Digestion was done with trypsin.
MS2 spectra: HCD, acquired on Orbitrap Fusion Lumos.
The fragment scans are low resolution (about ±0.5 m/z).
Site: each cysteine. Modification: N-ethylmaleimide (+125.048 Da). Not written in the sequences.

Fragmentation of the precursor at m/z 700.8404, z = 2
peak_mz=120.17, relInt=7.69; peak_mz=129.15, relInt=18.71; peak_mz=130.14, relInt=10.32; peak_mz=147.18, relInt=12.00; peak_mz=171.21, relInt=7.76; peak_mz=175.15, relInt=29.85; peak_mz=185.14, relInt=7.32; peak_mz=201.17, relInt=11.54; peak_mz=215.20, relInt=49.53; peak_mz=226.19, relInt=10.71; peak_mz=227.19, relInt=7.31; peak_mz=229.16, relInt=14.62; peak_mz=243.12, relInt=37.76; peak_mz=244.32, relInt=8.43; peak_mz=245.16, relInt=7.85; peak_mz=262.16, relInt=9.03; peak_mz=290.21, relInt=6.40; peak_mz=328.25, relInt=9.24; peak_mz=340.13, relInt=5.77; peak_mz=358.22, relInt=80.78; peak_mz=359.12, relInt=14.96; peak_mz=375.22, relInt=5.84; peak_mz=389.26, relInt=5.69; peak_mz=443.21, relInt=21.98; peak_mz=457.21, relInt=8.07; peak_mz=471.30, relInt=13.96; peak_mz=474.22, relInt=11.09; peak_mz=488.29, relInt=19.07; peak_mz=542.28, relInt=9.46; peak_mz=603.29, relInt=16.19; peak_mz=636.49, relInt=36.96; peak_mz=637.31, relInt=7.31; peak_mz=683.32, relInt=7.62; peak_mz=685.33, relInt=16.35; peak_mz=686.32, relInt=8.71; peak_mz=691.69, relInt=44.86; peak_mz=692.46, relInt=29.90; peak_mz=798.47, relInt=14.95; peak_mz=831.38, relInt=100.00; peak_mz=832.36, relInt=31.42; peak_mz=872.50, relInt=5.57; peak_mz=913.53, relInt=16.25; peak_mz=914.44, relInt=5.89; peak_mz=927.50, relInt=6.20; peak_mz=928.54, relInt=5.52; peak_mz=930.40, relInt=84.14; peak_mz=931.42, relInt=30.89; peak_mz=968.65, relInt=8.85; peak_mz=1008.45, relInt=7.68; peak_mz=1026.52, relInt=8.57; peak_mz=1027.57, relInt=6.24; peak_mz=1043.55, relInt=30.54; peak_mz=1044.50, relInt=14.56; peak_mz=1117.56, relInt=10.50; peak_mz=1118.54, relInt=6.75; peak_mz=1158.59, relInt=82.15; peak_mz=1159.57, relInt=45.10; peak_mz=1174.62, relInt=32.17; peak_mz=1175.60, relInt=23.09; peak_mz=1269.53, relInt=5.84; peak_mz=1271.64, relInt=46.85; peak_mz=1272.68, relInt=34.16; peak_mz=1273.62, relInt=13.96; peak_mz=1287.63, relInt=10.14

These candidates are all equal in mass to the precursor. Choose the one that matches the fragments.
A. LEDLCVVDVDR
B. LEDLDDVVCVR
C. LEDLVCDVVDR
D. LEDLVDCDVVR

Answer: C
Counting the matched b and y ions gives 12 for A, 8 for B, 15 for C and 13 for D.

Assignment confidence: 99%
Marked peaks: 831.38 (y6+); 930.40 (y7+); 1158.59 (y9+); 358.22 (b3+); 215.20 (a2+); 1159.57 (y9+ isotope); 691.69 (p-H2O++); 243.12 (b2+); 832.36 (y6+ isotope); 931.42 (y7+ isotope); 1043.55 (y8+); 175.15 (y1+); 443.21 (a4+); 488.29 (y4+); 913.53 (b7+ or y7-NH3+); 603.29 (y5+); 359.12 (b3+ isotope); 798.47 (b6+); 1044.50 (y8+ isotope); 471.30 (b4+); 1287.63 (y10+); 1026.52 (y8-NH3+); 290.21 (y2+); 1027.57 (y8-NH3+ isotope); 1269.53 (y10-H2O+); 340.13 (b3-H2O+); 389.26 (y3+)